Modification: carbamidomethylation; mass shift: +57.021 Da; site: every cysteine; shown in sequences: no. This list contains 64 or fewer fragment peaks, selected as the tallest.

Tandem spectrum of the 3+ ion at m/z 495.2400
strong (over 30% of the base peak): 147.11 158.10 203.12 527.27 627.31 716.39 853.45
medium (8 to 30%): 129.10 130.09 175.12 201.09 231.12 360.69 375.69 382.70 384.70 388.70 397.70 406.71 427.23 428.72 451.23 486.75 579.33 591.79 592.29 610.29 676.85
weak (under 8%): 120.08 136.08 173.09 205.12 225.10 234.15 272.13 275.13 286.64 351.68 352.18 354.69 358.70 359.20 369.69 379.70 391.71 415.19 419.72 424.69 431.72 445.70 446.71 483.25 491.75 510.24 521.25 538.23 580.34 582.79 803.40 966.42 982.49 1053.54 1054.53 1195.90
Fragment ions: a2 at 203.12; y10++ at 627.31; y5 at 716.39; y8++ at 527.27; y6 at 853.45; y6++ at 427.23; y4 at 579.33; y1 at 175.12; y11++ at 676.85; b2 at 231.12; y9++ 13C at 592.29; y9++ at 591.79; y3 at 451.23; internal-AE at 201.09; y9-H2O++ at 582.79; y7++ at 491.75; internal-AEA at 272.13; y5++ at 358.70; internal-AE-CO at 173.09; F immonium at 120.08; y8 at 1053.54; y7 at 982.49; internal-HH at 275.13
Possible identities:
* MVAEAEHHKFER (secure)
Error: -3.8 ppm; Explained intensity: 57%; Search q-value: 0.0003; Precursor neutral mass: 1482.698 Da; Order not shown by the fragments: F10-E11

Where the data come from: Sample organism: Arabidopsis thaliana. Cleaved with trypsin. How were the spectra acquired? On Orbitrap Exploris 480, using HCD.